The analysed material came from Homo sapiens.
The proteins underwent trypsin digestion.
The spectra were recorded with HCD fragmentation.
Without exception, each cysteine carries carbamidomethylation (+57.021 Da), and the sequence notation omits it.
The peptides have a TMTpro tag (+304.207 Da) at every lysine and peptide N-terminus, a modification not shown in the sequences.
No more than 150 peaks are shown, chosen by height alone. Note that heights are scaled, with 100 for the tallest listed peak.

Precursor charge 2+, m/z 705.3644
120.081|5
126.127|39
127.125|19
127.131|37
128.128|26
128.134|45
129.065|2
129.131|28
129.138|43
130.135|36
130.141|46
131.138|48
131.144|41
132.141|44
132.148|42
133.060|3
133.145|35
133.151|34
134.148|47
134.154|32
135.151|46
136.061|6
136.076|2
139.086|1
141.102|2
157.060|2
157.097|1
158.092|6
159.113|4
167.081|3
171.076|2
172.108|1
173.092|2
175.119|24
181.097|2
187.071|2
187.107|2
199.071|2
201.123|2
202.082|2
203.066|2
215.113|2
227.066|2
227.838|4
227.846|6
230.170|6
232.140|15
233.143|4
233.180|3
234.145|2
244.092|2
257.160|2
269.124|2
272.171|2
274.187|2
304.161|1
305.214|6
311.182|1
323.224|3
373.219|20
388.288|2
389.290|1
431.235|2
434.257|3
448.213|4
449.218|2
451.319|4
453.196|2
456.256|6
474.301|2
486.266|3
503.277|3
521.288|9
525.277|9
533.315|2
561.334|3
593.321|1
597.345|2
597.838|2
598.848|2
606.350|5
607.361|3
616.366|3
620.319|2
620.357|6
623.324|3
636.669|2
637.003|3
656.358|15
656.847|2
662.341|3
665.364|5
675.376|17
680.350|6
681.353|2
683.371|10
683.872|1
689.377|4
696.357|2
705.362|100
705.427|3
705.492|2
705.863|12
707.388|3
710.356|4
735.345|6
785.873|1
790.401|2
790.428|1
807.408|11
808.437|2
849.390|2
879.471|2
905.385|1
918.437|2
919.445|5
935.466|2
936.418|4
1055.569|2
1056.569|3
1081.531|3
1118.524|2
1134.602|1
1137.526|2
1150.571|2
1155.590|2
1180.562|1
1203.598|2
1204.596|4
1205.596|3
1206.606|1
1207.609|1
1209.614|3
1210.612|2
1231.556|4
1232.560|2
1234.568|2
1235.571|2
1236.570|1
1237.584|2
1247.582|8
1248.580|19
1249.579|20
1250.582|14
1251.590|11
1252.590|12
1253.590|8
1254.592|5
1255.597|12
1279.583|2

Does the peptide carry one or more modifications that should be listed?
None.

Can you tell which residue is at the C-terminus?
R, arginine.

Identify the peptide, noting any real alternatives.
GEEDNSLSVR (99%)

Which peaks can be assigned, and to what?
tag reporter	126.127
tag reporter	127.125
tag reporter	127.131
tag reporter	128.128
tag reporter	128.134
tag reporter	129.131
tag reporter	129.138
tag reporter	130.135
tag reporter	130.141
tag reporter	131.138
tag reporter	131.144
tag reporter	132.141
tag reporter	132.148
tag reporter	133.145
tag reporter	133.151
tag reporter	134.148
tag reporter	134.154
tag reporter	135.151
y1-NH3+	158.092
y1+	175.119
y2-NH3+	257.160
y2+	274.187
tag ion	305.214
y4+	474.301
y5+	561.334
b3+	620.319
y6+	675.376
parent-H2O++	696.357
parent++	705.362
parent++ 13C	705.863
b4+	735.345
y7+	790.401
b5+	849.390
y8+	919.445
b6+	936.418
b8-H2O+	1118.524

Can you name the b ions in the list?
b3, b4, b5 and b6.